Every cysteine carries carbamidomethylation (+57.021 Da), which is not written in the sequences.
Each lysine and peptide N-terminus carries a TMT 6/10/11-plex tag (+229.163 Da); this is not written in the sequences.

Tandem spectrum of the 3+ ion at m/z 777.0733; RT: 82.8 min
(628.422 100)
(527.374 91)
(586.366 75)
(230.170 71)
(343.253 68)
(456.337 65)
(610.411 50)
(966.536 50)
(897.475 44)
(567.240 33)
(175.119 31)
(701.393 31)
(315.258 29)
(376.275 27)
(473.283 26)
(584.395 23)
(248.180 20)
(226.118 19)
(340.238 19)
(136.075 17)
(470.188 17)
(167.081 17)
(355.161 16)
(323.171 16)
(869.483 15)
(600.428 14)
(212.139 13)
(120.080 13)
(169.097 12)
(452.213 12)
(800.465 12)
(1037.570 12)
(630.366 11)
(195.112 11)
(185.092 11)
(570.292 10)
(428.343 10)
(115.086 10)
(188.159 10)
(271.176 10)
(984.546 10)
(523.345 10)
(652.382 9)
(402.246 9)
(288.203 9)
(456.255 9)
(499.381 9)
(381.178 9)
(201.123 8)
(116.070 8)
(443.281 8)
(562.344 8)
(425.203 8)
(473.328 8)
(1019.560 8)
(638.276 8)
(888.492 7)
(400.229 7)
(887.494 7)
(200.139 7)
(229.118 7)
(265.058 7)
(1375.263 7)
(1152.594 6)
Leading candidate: ILATPPQEDAPS[Phospho]VDIANIR [0.99]
Chemical formula: C96[13C]4H167N25[15N]O35P
Calculated monoisotopic mass: 2328.1929 Da
Error: +2.2 ppm
Backbone bonds with an ion: 11 of 18
From protein: Transketolase (TKT, P29401)
Protein's organism: Homo sapiens
Peak labels: internal-AP at 169.097, y1 at 175.119, internal-PP at 195.112, internal-DI-CO at 201.123, internal-PQ at 226.118, internal-DI at 229.118, tag ion at 230.170, internal-PS[Phospho] at 265.058, y2-NH3 at 271.176, y2 at 288.203, a1 at 315.258, internal-PPQ at 323.171, b1 at 343.253, internal-PQE at 355.161, y3 at 402.246, a2 at 428.343, internal-PPQE at 452.213, y4-NH3 at 456.255, b2 at 456.337, internal-PQED at 470.188, y4 at 473.283, a3 at 499.381, b3 at 527.374, internal-PPQED at 567.240, y5 at 586.366, a4 at 600.428, b4-H2O at 610.411, b4 at 628.422, internal-PPQEDA at 638.276, y6 at 701.393, y7 at 800.465, y8-H3PO4 at 869.483, y9-H3PO4 at 966.536, y10-H3PO4 at 1037.570, y11-H3PO4 at 1152.594

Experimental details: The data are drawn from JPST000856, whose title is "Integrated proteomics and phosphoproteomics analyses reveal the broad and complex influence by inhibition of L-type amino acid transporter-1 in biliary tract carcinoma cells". Source species: Homo sapiens. Recorded for this sample: strain: KKU-100; material: biliary tract cancer cells; extract: IMAC phosphopeptide enrichment. The enzyme used for digestion was trypsin. Tandem mass spectra were obtained on Q Exactive.